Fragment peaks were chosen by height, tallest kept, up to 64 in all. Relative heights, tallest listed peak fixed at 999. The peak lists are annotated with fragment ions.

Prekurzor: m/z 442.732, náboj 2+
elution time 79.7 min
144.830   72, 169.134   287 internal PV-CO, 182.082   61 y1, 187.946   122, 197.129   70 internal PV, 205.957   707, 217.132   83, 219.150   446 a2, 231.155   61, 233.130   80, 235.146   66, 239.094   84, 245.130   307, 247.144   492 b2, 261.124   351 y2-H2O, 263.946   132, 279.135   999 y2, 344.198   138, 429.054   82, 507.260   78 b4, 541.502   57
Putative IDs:
#1 FVYPVPY: secure
Modified residues: none
Chemical formula: C47H61N7O10
Theoretical neutral mass: 883.4480 Da
Intensity explained: 58%
Bonds covered: 4 of 6
Source protein: 55 kDa erythrocyte membrane protein (MPP1, Q00013)

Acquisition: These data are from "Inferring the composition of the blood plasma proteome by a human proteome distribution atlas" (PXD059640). The origin of the sample is Homo sapiens. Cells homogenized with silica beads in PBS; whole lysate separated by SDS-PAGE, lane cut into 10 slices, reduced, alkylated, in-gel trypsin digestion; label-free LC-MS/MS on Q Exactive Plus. Protease: trypsin. Ions fragmented via HCD.